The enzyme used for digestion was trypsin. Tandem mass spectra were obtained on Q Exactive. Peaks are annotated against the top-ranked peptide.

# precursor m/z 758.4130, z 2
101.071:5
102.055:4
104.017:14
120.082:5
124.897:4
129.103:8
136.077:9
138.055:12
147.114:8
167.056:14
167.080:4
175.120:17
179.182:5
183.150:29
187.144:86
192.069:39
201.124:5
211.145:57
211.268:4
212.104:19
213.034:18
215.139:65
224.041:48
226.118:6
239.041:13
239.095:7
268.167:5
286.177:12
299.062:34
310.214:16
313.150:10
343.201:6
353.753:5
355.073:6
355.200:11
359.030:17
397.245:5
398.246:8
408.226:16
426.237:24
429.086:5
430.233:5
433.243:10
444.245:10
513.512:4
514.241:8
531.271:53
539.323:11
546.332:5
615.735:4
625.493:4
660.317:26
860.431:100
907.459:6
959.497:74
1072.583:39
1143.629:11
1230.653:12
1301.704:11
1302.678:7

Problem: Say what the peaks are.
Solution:
y1+ 175.120
y5+ 531.271
y6+ 660.317
y8+ 860.431
y9+ 959.497
y10+ 1072.583
y11+ 1143.629
y12+ 1230.653
y13+ 1301.704
b2+ 215.139
b3+ 286.177
b5+ 444.245
y5-NH3+ 514.241
b3-H2O+ 268.167
b4-H2O+ 355.200
b5-H2O+ 426.237
b6-H2O+ 539.323
a2+ 187.144
internal VT 201.124
internal PGA 226.118
internal IASA 343.201
immonium E 102.055

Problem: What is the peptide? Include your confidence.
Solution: TIASALVTVEPGAMR, probability 99%

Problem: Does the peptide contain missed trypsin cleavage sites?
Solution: Count: 0.

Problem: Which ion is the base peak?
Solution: The peak at m/z 860.431 is the ion y8+, which here means the last 8 residues (TVEPGAMR), charge 1+.

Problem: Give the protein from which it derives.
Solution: Oxalate decarboxylase OxdC (oxdC, O34714), residues 256 to 270.

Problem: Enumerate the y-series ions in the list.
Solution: y1, y5, y6, y8, y9, y10, y11, y12 and y13.